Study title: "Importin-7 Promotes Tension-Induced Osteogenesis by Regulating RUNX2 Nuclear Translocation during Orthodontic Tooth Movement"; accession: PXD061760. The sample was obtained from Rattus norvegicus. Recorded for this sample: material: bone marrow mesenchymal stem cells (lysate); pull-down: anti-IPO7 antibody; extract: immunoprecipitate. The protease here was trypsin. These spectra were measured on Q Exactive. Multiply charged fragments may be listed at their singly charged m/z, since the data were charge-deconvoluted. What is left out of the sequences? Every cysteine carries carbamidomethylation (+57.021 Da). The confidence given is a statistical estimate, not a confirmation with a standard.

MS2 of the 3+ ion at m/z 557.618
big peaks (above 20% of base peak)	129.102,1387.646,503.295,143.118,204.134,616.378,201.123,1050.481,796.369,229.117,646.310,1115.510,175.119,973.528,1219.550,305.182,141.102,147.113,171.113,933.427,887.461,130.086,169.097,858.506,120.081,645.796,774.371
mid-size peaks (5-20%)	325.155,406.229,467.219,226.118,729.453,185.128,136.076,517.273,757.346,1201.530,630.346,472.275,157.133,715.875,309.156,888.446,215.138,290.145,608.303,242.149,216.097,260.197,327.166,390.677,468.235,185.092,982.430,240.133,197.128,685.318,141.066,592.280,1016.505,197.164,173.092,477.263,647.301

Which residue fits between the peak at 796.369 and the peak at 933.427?
The difference is 137.058, which corresponds to histidine (H), residue mass 137.059.

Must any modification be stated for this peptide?
No modification to report.

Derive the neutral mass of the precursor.
M = (m/z − 1.00728) × 3 = 1669.832 Da.

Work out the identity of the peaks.
ion	m/z
y1-H2O	129.102
y1-NH3	130.086
a2	143.118
y1	147.113
b2	171.113
y2	204.134
internal PAG	226.118
y3	305.182
internal PAGT	327.166
y4	406.229
y9++	467.219
y5	477.263
internal PAGTQH	592.280
y6	608.303
y13++	645.796
y14-H2O++	685.318
y8	796.369
y9	933.427
y12	1219.550
y14	1387.646

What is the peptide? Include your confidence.
GLIPAGTQHGMMATTGK [0.99]

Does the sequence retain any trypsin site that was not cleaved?
It has none.